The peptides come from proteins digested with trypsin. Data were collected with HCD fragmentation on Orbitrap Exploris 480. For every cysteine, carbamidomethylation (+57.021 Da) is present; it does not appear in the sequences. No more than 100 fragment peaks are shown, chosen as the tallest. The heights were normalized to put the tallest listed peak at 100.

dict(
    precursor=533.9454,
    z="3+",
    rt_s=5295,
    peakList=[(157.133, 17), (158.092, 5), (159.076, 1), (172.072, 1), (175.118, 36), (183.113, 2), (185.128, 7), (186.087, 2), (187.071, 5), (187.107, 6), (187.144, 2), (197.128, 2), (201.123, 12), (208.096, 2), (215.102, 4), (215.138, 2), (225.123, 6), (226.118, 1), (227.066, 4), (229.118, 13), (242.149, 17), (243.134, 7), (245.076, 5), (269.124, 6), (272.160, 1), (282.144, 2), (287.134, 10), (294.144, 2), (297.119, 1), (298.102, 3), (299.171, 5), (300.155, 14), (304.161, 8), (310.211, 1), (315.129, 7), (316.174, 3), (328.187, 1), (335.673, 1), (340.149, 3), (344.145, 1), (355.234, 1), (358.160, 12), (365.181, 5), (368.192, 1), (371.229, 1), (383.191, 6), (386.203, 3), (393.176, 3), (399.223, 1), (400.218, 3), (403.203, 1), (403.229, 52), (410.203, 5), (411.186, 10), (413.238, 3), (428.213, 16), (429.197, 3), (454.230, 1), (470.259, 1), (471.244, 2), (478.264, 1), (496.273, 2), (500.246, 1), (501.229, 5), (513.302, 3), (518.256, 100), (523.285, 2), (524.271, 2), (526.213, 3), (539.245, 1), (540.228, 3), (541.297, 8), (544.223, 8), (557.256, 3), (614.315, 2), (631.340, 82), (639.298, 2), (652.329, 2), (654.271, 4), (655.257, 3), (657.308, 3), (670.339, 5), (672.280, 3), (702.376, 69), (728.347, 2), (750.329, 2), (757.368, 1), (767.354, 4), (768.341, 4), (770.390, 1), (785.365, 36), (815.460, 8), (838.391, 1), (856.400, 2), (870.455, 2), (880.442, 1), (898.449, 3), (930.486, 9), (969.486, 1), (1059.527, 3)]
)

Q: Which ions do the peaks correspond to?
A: 175.118 -> y1 +R | 304.161 -> y2 +E | 403.229 -> y3 +V | 518.256 -> y4 +D | 631.340 -> y5 +I | 316.174 -> y5++ | 702.376 -> y6 +A | 815.460 -> y7 +L | 930.486 -> y8 +D | 1059.527 -> y9 +E | 242.149 -> b2 +LQ | 299.171 -> b3 +G | 428.213 -> b4 +E | 541.297 -> b5 +L | 670.339 -> b6 +E | 785.365 -> b7 +D | 898.449 -> b8 +L | 969.486 -> b9 +A | 158.092 -> y1-NH3 | 287.134 -> y2-NH3 | 386.203 -> y3-NH3 | 500.246 -> y4-H2O | 501.229 -> y4-NH3 | 614.315 -> y5-NH3 | 225.123 -> b2-NH3 | 282.144 -> b3-NH3 | 410.203 -> b4-H2O | 411.186 -> b4-NH3 | 523.285 -> b5-H2O | 524.271 -> b5-NH3 | 652.329 -> b6-H2O | 767.354 -> b7-H2O | 768.341 -> b7-NH3 | 880.442 -> b8-H2O | 400.218 -> a4 | 513.302 -> a5 | 757.368 -> a7 | 870.455 -> a8 | 157.133 -> int. LA-CO | 159.076 -> int. GE-CO | 185.128 -> int. LA | 186.087 -> int. QG | 187.071 -> int. GE | 187.107 -> int. DV-CO | 201.123 -> int. DL-CO | 215.102 -> int. DV | 215.138 -> int. EL-CO | 227.066 -> int. ED-H2O | 229.118 -> int. DL | 243.134 -> int. EL | 245.076 -> int. ED | 297.119 -> int. QGE-H2O | 300.155 -> int. GEL | 315.129 -> int. QGE | 328.187 -> int. IDV | 340.149 -> int. LED-H2O | 344.145 -> int. DVE | 358.160 -> int. LED | 399.223 -> int. AIDV | 413.238 -> int. DLAI | 429.197 -> int. GELE | 471.244 -> int. LEDL

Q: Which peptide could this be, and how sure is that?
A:
1. LQGELEDLAIDVER 99%